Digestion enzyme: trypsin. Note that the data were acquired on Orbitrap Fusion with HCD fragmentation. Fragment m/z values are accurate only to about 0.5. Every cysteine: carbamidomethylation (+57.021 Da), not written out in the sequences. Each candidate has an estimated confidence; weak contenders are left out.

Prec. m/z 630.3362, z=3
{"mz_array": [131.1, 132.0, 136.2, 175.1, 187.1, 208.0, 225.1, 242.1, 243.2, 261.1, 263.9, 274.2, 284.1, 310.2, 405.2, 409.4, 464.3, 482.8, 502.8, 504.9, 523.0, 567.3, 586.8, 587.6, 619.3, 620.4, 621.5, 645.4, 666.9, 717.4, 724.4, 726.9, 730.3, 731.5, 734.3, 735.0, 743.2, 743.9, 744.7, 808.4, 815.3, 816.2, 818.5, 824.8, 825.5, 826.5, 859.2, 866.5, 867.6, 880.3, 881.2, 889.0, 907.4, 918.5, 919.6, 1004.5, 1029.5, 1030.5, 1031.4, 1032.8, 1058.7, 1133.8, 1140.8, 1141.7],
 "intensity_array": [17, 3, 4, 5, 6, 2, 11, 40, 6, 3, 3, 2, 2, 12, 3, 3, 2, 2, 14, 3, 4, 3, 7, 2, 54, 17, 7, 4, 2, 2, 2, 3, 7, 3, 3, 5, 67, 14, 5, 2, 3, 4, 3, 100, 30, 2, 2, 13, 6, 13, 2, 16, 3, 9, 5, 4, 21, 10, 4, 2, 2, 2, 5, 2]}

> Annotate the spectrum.
175.1 -> y1; 409.4 -> y3; 619.3 -> y5; 310.2 -> y5 2+; 734.3 -> y6; 918.5 -> y8; 743.2 -> y13 2+; 824.8 -> y14 2+; 242.1 -> b2; 405.2 -> b3; 1058.7 -> b9; 717.4 -> y6-NH3; 225.1 -> b2-NH3; 136.2 -> Imm-Y; 620.4 -> y5 13C; 919.6 -> y8 13C

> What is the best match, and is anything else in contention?
1. LQYPVRVDSPDPIYAR (very high)

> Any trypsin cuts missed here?
Cleavage was missed after R6, for a total of 1.

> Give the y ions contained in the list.
y1, y3, y5, y6, y8, y13 and y14.

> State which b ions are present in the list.
b2, b3 and b9.